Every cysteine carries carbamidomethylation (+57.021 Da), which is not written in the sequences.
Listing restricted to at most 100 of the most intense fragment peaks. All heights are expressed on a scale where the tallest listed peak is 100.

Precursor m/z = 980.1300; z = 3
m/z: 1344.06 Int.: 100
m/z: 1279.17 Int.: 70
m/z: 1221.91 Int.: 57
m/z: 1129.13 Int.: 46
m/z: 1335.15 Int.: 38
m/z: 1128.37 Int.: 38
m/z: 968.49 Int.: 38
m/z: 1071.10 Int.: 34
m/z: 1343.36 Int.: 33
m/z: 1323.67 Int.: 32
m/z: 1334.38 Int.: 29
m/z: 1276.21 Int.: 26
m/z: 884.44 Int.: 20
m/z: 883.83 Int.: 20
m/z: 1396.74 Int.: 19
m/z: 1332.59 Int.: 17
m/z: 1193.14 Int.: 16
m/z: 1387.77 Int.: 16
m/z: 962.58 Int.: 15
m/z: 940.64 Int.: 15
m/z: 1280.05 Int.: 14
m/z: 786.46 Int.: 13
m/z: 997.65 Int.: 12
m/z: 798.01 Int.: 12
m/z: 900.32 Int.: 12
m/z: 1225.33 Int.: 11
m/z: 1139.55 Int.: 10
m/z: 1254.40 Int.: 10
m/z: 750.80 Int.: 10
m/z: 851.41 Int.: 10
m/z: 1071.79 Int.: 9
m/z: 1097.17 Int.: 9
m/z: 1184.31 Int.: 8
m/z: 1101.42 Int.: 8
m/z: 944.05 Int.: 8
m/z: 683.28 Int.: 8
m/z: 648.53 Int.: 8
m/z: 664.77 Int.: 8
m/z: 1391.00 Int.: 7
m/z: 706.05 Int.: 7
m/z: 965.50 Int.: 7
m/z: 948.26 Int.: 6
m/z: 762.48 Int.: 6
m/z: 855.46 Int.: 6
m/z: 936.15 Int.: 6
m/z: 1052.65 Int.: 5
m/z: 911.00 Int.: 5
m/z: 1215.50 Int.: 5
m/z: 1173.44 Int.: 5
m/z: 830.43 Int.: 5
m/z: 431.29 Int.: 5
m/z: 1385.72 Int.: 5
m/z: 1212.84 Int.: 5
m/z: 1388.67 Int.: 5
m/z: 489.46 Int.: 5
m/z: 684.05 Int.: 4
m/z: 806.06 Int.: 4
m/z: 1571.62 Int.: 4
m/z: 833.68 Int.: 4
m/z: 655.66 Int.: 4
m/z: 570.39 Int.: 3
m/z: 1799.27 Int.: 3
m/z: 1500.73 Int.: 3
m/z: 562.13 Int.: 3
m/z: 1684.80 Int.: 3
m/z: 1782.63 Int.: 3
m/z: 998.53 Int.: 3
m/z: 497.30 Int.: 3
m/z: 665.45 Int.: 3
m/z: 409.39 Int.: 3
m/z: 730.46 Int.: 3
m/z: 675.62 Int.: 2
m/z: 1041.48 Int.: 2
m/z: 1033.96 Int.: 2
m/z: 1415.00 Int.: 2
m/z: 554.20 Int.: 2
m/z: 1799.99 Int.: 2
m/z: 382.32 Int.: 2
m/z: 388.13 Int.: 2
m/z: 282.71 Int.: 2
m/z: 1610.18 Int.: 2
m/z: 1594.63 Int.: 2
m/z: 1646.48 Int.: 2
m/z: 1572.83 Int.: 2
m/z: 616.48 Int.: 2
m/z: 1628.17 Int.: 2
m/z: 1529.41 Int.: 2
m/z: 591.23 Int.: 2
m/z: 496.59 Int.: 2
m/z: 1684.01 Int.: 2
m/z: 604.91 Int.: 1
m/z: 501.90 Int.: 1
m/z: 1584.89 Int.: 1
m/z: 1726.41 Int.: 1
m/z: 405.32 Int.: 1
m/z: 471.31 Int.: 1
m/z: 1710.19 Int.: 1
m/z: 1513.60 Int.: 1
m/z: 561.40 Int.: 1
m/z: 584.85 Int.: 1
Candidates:
1) [+26.0157]-RLLEDGEDFNLGDALDSSNSM[+15.9949]QTIQK: moderate, 80%
Precursor neutral mass: 2937.368 Da
Fragment assignments: b24-H2O²⁺ 1323.67 | b23²⁺ 1276.21 | b25²⁺ 1396.74 | b24²⁺ 1332.59 | b25-H2O²⁺ 1387.77 | b14²⁺ 786.46 | b16²⁺ 900.32 | b22²⁺ 1225.33 | y10 1139.55 | y11 1254.40 | b13²⁺ 750.80 | y7 851.41 | b9 1101.42 | b17²⁺ 944.05 | y8 965.50 | y9 1052.65 | b10 1215.50 | b12 1385.72 | y4 489.46 | y15²⁺ 806.06 | b14 1571.62 | y10²⁺ 570.39 | b13 1500.73 | b15 1684.80 | b3 409.39 | y19-H2O²⁺ 1041.48 | b16 1799.99 | y3 388.13

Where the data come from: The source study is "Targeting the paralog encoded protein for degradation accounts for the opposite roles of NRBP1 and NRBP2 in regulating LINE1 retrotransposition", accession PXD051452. This sample is of Homo sapiens origin. Sample conditions: strain: MCF-7; material: cells; extract: immunoprecipitate, in-gel trypsin digest. Digested with trypsin. Fragment m/z values are accurate only to about 0.5.